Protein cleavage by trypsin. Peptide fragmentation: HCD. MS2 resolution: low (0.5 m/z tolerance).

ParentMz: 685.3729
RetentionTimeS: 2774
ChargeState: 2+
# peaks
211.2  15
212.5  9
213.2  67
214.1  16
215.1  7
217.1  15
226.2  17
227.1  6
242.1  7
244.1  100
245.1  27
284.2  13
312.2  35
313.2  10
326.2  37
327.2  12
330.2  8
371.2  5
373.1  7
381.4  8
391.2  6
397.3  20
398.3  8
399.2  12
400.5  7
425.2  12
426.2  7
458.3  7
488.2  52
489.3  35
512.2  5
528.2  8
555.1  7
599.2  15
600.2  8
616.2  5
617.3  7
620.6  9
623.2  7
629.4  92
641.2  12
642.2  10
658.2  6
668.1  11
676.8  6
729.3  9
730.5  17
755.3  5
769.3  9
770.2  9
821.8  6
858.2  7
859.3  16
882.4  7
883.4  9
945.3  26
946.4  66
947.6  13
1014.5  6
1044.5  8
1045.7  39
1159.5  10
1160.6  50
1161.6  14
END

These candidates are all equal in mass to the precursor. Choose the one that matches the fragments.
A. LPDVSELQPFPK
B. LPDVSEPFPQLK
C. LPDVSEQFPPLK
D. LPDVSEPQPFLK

It's A: LPDVSELQPFPK. Totals of matched b and y ions: 15 for A, 10 for B, 11 for C and 10 for D.

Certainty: 99%
Assigned peaks: b2 211.2; y2-H2O 226.2; y2 244.1; b3 326.2; y3-H2O 373.1; y3 391.2; a4 397.3; b4 425.2; y4 488.2; b5 512.2; y5-NH3 599.2; y5 616.2; b6-H2O 623.2; b6 641.2; y6 729.3; b8 882.4; y8 945.3; y9 1044.5; y10 1159.5